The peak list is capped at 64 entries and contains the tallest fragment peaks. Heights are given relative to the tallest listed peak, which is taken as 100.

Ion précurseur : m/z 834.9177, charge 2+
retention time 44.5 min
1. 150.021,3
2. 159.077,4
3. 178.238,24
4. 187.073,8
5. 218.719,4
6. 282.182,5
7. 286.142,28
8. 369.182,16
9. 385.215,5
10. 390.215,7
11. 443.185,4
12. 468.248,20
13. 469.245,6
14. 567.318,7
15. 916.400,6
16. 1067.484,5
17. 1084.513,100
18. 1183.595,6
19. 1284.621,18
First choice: DAVVTVPAYFTDSQR
Conf.: high, 99%
Lower-ranked matches: nothing close
Mods: none
Error: +3.2 ppm
Intensity explained: 77%
Bond coverage: 7 of 14
Observed mass: 1667.821 Da
Residues the ladder does not order: D1-A2, P7-A8, Y9-D12, S13-R15
Labelled peaks:
m/z 159.077: a2
m/z 187.073: b2
m/z 286.142: b3
m/z 385.215: b4
m/z 390.215: y3
m/z 468.248: b5-H2O
m/z 567.318: b6-H2O
m/z 916.400: y7
m/z 1067.484: y9-NH3
m/z 1084.513: y9
m/z 1183.595: y10
m/z 1284.621: y11

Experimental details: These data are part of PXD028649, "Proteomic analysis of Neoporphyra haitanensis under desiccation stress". The sample was sourced from Pyropia haitanensis. Recorded for this sample: material: thalli; treatment: hydrated (control). Proteins were proteolysed with trypsin. The measurements used Orbitrap Fusion Lumos as the mass spectrometer and HCD for fragmentation.